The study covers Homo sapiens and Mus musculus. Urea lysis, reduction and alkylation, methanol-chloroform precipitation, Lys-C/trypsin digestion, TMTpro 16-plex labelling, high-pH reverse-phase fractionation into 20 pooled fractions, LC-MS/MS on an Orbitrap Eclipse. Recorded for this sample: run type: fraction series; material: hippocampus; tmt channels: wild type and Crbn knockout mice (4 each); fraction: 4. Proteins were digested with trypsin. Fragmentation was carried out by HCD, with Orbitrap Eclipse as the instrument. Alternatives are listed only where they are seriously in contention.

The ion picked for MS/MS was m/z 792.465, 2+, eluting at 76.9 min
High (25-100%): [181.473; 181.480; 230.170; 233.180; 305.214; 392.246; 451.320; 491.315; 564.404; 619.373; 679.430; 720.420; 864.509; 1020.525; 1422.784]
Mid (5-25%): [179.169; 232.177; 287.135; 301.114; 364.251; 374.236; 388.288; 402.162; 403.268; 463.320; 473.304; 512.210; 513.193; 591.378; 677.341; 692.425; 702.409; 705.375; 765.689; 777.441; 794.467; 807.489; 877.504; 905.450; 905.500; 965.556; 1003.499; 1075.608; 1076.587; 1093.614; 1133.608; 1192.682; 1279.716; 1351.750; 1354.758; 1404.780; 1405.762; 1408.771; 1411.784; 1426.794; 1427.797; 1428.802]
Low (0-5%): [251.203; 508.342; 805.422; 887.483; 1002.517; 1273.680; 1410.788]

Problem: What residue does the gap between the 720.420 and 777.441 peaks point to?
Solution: Observed 57.021, residue mass 57.021, matched to glycine (G).

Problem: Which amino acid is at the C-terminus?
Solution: K, lysine.

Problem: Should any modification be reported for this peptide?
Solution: Yes, the peptide carries a TMTpro tag on the N-terminus and a TMTpro tag on K9.

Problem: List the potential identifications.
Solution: [TMTpro]-SVQTGQDLK[TMTpro] - very high

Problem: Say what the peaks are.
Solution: 287.135: internal-QTG; 301.114: internal-GQD; 305.214: intact tag; 364.251: a1; 392.246: b1; 402.162: internal-TGQD; 451.320: y1; 463.320: a2; 473.304: b2-18; 491.315: b2; 564.404: y2; 591.378: a3; 619.373: b3; 679.430: y3; 692.425: a4; 702.409: b4-18; 720.420: b4; 777.441: b5; 807.489: y4; 864.509: y5; 877.504: a6; 887.483: b6-18; 905.500: b6; 965.556: y6; 1002.517: b7-18; 1003.499: b7-17; 1020.525: b7; 1075.608: y7-18; 1076.587: y7-17; 1093.614: y7; 1133.608: b8; 1192.682: y8

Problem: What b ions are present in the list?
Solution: b1, b2, b3, b4, b5, b6, b7 and b8.

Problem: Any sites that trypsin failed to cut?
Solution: No.